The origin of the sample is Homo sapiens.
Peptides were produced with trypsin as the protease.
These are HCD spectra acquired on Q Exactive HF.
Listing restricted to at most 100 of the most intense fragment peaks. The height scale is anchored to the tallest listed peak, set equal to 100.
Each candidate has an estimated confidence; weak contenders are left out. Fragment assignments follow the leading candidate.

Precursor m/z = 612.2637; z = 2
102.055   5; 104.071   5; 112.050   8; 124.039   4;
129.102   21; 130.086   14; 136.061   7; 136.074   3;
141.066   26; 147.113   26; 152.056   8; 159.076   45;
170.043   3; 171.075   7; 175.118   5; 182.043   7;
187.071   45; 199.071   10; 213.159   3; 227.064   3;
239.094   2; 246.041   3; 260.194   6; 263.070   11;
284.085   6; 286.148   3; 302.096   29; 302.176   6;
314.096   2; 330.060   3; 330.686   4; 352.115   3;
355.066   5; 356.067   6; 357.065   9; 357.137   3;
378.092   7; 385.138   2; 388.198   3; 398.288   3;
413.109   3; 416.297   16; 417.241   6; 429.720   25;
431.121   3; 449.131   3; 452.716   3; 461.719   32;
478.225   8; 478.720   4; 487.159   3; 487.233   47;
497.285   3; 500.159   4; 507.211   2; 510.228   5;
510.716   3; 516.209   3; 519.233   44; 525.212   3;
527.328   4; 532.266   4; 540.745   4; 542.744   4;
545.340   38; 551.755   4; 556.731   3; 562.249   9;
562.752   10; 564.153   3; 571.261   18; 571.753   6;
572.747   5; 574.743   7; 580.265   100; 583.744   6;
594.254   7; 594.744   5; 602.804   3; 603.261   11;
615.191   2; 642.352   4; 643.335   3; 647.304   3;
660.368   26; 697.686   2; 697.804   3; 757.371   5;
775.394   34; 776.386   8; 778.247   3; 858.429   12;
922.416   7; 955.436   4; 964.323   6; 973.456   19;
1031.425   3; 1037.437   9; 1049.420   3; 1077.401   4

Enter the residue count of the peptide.
10 residues in total.

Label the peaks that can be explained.
y1	147.113
y2	260.194
y3	416.297
y4	545.340
y5	660.368
y5^2+	330.686
y6	775.394
y6^2+	388.198
y7	922.416
y7^2+	461.719
y8	1037.437
y8^2+	519.233
y9^2+	583.744
b2	187.071
b3	302.096
b4	449.131
b5	564.153
b8	964.323
b9	1077.401
y1-H2O	129.102
y1-NH3	130.086
y3-H2O	398.288
y4-H2O	527.328
y5-H2O	642.352
y5-NH3	643.335
y6-H2O	757.371
y7-CH4SO	858.429
y7-CH4SO^2+	429.720
y7-H2O^2+	452.716
y8-CH4SO	973.456
y8-CH4SO^2+	487.233
y8-H2O^2+	510.228
y8-NH3^2+	510.716
y9-H2O^2+	574.743
b3-H2O	284.085
b4-H2O	431.121
b5-CH4SO	500.159
a2	159.076
a9	1049.420
prec-CH4SO^2+	580.265
prec-H2O^2+	603.261
int. DM[Oxidation]	263.070
int. ER	286.148
int. DM[Oxidation]D	378.092
imm E	102.055

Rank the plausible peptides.
GEDM[Oxidation]DDERLK
Confidence in the match: near certain
Next best: none close